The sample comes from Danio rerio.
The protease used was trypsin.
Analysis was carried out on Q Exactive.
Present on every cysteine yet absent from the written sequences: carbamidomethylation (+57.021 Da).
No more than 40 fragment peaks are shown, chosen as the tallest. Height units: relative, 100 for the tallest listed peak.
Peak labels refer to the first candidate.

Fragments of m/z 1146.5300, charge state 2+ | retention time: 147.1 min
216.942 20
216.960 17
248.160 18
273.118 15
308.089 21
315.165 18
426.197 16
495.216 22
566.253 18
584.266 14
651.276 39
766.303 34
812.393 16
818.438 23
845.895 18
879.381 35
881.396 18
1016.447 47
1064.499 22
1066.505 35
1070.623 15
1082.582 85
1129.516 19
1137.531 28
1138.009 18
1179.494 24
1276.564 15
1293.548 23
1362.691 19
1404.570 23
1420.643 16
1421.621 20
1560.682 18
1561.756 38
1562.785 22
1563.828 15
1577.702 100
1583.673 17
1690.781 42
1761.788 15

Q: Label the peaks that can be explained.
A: y2 = 248.160, y5 = 651.276, y6 = 766.303, y7 = 879.381, y8 = 1016.447, y9 = 1179.494, y10 = 1293.548, y11 = 1421.621, y13 = 1577.702, y14 = 1690.781, y14^2 = 845.895, y11-NH3 = 1404.570, y13-NH3 = 1560.682, b4-H2O = 426.197, b6-H2O = 584.266, b15-H2O^2 = 812.393, precursor-H2O^2 = 1137.531, precursor-NH3^2 = 1138.009, internal-NSA = 273.118, internal-SLN = 315.165

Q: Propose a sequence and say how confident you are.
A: ESLNSALGVQNYHLDCNETK
P(correct): 0.99
Close rivals: none

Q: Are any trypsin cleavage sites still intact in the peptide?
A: Missed sites: 0.

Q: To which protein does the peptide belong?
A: Spectrin beta chain (sptbn1, A0AB13A3L2), residues 870 to 889.

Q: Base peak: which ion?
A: The peak at m/z 1577.702 is the ion y13, which here means the last 13 residues (GVQNYHLDCNETK), charge 1+.

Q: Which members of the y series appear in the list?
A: y2, y5, y6, y7, y8, y9, y10, y11, y13 and y14.